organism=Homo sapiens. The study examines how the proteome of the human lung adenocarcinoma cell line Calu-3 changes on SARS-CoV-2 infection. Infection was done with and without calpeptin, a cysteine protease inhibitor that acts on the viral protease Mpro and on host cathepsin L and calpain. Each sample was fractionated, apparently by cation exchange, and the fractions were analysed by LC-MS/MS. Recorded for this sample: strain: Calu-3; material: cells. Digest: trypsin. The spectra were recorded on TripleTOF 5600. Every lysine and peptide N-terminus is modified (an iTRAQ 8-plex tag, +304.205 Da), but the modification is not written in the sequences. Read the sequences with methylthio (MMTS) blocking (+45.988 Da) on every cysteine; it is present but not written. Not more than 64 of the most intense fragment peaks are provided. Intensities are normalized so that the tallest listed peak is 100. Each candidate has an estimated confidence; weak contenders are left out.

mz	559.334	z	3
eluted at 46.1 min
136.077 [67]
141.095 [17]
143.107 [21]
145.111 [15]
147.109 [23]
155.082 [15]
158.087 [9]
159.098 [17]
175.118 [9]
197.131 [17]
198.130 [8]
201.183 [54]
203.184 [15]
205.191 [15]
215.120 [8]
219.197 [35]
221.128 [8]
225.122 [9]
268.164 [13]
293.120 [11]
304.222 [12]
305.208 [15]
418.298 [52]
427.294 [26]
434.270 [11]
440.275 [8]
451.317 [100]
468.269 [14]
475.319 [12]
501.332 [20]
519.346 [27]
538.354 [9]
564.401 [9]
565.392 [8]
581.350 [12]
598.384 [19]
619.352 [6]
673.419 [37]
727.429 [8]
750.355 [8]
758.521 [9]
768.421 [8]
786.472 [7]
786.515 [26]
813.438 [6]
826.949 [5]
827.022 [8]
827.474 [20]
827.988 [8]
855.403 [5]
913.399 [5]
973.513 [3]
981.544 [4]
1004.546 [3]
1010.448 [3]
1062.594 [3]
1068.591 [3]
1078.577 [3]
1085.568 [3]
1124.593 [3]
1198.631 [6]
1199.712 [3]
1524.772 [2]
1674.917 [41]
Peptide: LTPGLYEFK 0.99
Molecular formula: C66[13C]14H126N16[15N]2O20 | Calculated mass: 1674.9806 Da | Backbone bonds with an ion: 7 of 8 | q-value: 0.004 | Protein match: Dyslexia-associated protein KIAA0319-like protein (KIAA0319L, Q8IZA0) | Residues the ladder does not order: P3-G4
Labelled peaks:
136.077 [67] Y immonium
141.095 [17] none
143.107 [21] none
145.111 [15] none
147.109 [23] none
155.082 [15] none
158.087 [9] none
159.098 [17] none
175.118 [9] none
197.131 [17] none
198.130 [8] none
201.183 [54] none
203.184 [15] none
205.191 [15] none
215.120 [8] none
219.197 [35] none
221.128 [8] none
225.122 [9] none
268.164 [13] internal PGL
293.120 [11] none
304.222 [12] none
305.208 [15] none
418.298 [52] b1+
427.294 [26] none
434.270 [11] none
440.275 [8] none
451.317 [100] y1+
468.269 [14] none
475.319 [12] none
501.332 [20] b2-H2O+
519.346 [27] b2+
538.354 [9] none
564.401 [9] none
565.392 [8] none
581.350 [12] y2-NH3+
598.384 [19] y2+
619.352 [6] none
673.419 [37] b4+
727.429 [8] y3+
750.355 [8] none
758.521 [9] none
768.421 [8] none
786.472 [7] none
786.515 [26] b5+
813.438 [6] none
826.949 [5] none
827.022 [8] none
827.474 [20] none
827.988 [8] none
855.403 [5] none
913.399 [5] none
973.513 [3] none
981.544 [4] none
1004.546 [3] none
1010.448 [3] none
1062.594 [3] none
1068.591 [3] none
1078.577 [3] none
1085.568 [3] none
1124.593 [3] none
1198.631 [6] none
1199.712 [3] none
1524.772 [2] none
1674.917 [41] none